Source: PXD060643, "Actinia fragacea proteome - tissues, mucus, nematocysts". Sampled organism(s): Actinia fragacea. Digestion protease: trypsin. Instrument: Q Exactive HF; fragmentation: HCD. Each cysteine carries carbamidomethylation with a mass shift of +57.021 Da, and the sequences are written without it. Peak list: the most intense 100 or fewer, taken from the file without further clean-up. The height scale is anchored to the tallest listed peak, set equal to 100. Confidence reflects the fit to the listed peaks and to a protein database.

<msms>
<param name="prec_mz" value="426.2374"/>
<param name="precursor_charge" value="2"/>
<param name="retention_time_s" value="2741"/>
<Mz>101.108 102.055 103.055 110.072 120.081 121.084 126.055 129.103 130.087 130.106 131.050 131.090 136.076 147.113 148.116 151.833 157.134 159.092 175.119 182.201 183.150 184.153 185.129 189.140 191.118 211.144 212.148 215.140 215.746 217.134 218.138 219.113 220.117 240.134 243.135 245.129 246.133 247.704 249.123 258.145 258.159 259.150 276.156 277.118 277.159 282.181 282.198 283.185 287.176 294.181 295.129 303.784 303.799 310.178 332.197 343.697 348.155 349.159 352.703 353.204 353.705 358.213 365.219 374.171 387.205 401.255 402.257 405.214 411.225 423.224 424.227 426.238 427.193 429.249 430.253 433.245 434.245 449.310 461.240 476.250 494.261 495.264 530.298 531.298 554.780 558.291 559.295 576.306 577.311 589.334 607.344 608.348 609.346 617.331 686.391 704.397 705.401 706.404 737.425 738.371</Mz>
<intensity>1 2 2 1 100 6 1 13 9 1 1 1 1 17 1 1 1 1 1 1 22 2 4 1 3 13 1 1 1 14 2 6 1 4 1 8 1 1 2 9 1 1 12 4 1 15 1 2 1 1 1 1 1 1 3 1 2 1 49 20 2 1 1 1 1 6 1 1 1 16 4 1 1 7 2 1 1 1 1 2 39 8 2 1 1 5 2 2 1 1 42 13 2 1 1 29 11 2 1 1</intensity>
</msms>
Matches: {"FPLAFEK": 0.99}
Molecular formula: C43H62N8O10
Mass error: +1.6 ppm
Share of listed intensity explained: 94%
Bonds covered: 6 of 6
Stretches of unproven order: none
Fragment matches:
K immonium	101.108
E immonium	102.055
F immonium	120.081
F immonium isotope	121.084
y1-H2O+	129.103
y1-NH3+	130.087
y1-H2O+ isotope	130.106
y1-NH3+ isotope	131.090
y1+	147.113
y1+ isotope	148.116
int. LA-CO	157.134
int. PL-CO	183.150
int. PL-CO isotope	184.153
int. LA	185.129
int. AF-CO	191.118
int. PL	211.144
int. PL isotope	212.148
a2+	217.134
a2+ isotope	218.138
int. AF	219.113
int. AF isotope	220.117
b2+	245.129
b2+ isotope	246.133
int. FE-CO	249.123
y2-H2O+	258.145
y2-H2O+ isotope	259.150
y2+	276.156
int. FE	277.118
y2+ isotope	277.159
int. PLA	282.181
int. PLA isotope	283.185
int. LAF	332.197
y6-H2O++	343.697
int. AFE	348.155
int. AFE isotope	349.159
y6++	352.703
y6++ isotope	353.204
y6++ 2nd isotope	353.705
b3+	358.213
a4+	401.255
a4+ isotope	402.257
y3-H2O+	405.214
y3+	423.224
y3+ isotope	424.227
parent++	426.238
b4+	429.249
b4+ isotope	430.253
int. LAFE	461.240
y4-H2O+	476.250
y4+	494.261
y4+ isotope	495.264
int. PLAFE	558.291
int. PLAFE isotope	559.295
y5-H2O+	589.334
y5+	607.344
y5+ isotope	608.348
y5+ 2nd isotope	609.346
y6-H2O+	686.391
y6+	704.397
y6+ isotope	705.401
y6+ 2nd isotope	706.404